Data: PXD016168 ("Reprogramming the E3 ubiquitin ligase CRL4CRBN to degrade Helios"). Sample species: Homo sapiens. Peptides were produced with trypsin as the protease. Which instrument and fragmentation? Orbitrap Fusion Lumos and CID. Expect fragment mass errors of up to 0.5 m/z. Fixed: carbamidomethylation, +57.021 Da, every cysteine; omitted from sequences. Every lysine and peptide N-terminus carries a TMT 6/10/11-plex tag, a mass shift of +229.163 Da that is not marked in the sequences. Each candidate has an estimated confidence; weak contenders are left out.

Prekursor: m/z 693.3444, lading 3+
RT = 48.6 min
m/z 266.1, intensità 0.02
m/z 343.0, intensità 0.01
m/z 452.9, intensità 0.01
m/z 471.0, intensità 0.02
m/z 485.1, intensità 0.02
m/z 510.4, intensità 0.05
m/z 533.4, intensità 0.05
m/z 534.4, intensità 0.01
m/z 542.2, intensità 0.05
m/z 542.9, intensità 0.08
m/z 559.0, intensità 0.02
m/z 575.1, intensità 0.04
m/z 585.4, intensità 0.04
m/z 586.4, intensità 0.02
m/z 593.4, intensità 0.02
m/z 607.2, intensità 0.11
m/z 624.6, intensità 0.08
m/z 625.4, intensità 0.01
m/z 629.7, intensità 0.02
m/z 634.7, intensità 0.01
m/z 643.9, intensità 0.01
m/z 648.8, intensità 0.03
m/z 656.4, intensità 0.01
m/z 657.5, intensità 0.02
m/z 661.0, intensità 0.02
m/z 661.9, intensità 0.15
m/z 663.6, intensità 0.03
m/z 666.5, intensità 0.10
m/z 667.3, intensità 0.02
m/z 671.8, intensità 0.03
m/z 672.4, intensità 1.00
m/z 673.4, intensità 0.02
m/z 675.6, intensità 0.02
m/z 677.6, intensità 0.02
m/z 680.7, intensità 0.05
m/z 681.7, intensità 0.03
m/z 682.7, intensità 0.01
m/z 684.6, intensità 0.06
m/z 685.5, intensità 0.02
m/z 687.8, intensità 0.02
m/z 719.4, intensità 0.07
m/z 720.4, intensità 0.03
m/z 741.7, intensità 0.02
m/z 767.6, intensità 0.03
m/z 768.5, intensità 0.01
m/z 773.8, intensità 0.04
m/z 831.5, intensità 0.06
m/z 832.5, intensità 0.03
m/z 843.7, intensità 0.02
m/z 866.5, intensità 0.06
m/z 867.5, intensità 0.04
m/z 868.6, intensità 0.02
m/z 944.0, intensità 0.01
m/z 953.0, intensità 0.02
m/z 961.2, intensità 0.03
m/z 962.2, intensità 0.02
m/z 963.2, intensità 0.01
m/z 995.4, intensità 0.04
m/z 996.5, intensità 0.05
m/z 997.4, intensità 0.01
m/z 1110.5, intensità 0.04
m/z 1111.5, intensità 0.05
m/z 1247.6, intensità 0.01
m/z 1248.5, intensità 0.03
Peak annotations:
719.4,y7
866.5,y8
995.4,y9
1110.5,y10
1247.6,y11
624.6,y11++
585.4,b4
831.5,b6
607.2,b9++
666.5,b5-H2O
586.4,b4 M+1
667.3,b5-H2O M+1
720.4,y7 M+1
832.5,b6 M+1
867.5,y8 M+1
Proposed sequence: LGGQVM(ox)HDEFGEGTVTR
Assignment confidence: very strong
PTMs: oxidation on M6
Precursor mass error: +0.6 ppm
Cleavages seen: 6 of 16
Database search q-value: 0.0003
From protein: E3 ubiquitin-protein ligase HERC2 (HERC2, O95714)
Residues: 2219-2235
Species: Homo sapiens
Order not shown by the fragments: L1-Q4, V5-M6, G11-R17